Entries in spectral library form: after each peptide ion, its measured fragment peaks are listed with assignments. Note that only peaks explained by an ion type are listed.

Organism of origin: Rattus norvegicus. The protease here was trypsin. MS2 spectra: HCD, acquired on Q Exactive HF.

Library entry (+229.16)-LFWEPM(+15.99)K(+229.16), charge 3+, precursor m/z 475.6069
(102.055,35)(E immonium)  (120.081,43)(F immonium)
(159.092,53)(W immonium)  (199.108,6)(internal EP-CO)
(209.092,4)(internal EP-H2O)  (227.103,3)(internal EP)
(230.171,48)(intact tag)  (245.096,7)(internal PM(+15.99))
(278.686,36)(y3-CH4SO²⁺)  (310.686,91)(y3²⁺)
(315.260,17)(a1)  (343.255,58)(b1)
(376.276,80)(y1)  (459.314,45)(y2-CH4SO)
(462.329,13)(a2)  (490.323,100)(b2)
(505.304,3)(y2-H2O)  (523.311,32)(y2)
(556.366,62)(y3-CH4SO)  (620.365,39)(y3)
(648.404,30)(a3)  (676.398,70)(b3)
(731.399,6)(y4-H2O)  (777.453,14)(a4)
(805.445,36)(b4)
Assignment confidence: 0.99

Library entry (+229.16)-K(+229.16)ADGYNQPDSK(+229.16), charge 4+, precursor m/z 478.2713
(101.072,27)(Q immonium)  (136.076,71)(Y immonium)
(185.093,8)(internal PD-CO)  (213.086,15)(internal PD)
(230.171,65)(intact tag)  (329.194,11)(y4-H2O²⁺)
(338.198,31)(y4²⁺)  (376.276,57)(y1)
(387.250,46)(b3²⁺)  (415.761,100)(b4²⁺)
(445.301,6)(y2-H2O)  (463.309,83)(y2)
(497.293,87)(b5²⁺)  (554.314,84)(b6²⁺)
(560.326,16)(y3-H2O)  (578.336,50)(y3)
(609.830,16)(b7-NH3²⁺)  (618.345,29)(b7²⁺)
(675.390,79)(y4)  (786.419,7)(y5-NH3)
Assignment confidence: 0.99

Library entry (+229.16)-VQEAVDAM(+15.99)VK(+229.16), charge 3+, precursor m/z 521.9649
(101.071,12)(Q immonium)  (102.055,7)(E immonium)
(230.170,58)(intact tag)  (376.276,100)(y1)
(457.297,10)(b2)  (475.342,46)(y2)
(558.348,15)(a3)  (586.342,29)(b3)
(622.375,7)(y3)  (657.378,39)(b4)
(756.449,10)(b5)  (871.478,16)(b6)
Assignment confidence: 0.99